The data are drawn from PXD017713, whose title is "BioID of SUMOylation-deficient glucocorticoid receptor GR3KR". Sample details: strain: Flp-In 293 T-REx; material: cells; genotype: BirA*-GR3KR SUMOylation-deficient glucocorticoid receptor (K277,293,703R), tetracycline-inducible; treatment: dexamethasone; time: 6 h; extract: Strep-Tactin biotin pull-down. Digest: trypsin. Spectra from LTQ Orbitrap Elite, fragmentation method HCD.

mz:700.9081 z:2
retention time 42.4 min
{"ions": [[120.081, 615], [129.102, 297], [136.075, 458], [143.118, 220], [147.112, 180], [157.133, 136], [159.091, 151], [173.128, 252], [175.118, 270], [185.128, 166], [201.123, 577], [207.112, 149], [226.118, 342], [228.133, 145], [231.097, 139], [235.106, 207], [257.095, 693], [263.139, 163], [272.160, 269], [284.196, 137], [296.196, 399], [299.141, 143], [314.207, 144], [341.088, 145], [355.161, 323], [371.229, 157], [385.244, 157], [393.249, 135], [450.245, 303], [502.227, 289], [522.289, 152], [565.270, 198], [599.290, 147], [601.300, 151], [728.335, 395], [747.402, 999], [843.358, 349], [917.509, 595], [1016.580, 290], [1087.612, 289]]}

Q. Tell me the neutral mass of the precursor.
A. In daltons, 1399.802, from (m/z − 1.00728) × 2.

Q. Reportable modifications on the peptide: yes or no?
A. No, none.

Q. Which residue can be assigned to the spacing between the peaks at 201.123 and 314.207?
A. Spacing 113.084 -> leucine or isoleucine (L/I), residue mass 113.084.

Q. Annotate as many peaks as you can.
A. y1 +K = 147.112; y3 +FV = 393.249; y4 +E = 522.289; y6 +PQ = 747.402; y8 +GL = 917.509; y9 +V = 1016.580; y10 +A = 1087.612; b2 +IS = 201.123; b3 +I = 314.207; b4 +A = 385.244; y1-H2O = 129.102; b3-H2O = 296.196; a2 = 173.128; int IA-CO = 157.133; int IA = 185.128; int PQ = 226.118; int AVG = 228.133; int SIA = 272.160; int IAV = 284.196; int PQE = 355.161; int SIAV = 371.229; int PQEF = 502.227; int PQEFV = 601.300; imm F = 120.081

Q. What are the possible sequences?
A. ISIAVGLPQEFVK (prob. 99%)